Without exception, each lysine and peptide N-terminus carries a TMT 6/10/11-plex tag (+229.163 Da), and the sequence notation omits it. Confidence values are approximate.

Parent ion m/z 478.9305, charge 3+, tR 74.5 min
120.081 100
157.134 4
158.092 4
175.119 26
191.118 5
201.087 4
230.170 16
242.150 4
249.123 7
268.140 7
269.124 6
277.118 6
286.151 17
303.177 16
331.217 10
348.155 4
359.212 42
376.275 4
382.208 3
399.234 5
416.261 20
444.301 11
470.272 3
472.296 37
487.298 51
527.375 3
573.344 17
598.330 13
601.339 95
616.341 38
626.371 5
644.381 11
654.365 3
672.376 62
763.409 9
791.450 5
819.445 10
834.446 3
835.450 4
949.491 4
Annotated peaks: {"y1 +R": 175.119, "y2 +Q": 303.177, "y3 +L": 416.261, "y4 +A": 487.298, "y5 +E": 616.341, "y6 +F": 763.409, "y6(2+)": 382.208, "y7 +A": 834.446, "b1 +E": 359.212, "b2 +I": 472.296, "b3 +E": 601.339, "b4 +A": 672.376, "b5 +F": 819.445, "y1-NH3": 158.092, "y2-NH3": 286.151, "y3-NH3": 399.234, "y4-NH3": 470.272, "y5-H2O": 598.330, "b4-H2O": 654.365, "a1": 331.217, "a2": 444.301, "a3": 573.344, "a4": 644.381, "a5": 791.450, "int. EA": 201.087, "int. LQ": 242.150, "int. FE-CO": 249.123, "int. FE": 277.118, "int. EAF": 348.155, "immonium F": 120.081, "cleaved tag": 230.170, "y7 13C": 835.450}
Possible peptides:
1. EIEAFEALQR, probability 99%
Molecular formula: C61[13C]4H104N15[15N]O20; Theoretical neutral mass: 1433.7717 Da; Mass error: -1.4 ppm; Bonds covered: 9 of 9; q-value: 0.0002; Protein match: ethanolamine-phosphate cytidylyltransferase (Pect, Q9VK25); Organism: Drosophila melanogaster; Neutral mass: 1433.770 Da; Residues the ladder does not order: none

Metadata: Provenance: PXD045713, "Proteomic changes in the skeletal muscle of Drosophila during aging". The analysed material came from Drosophila melanogaster. Protease used: trypsin. Fragmentation was carried out by HCD, with Orbitrap Fusion as the instrument.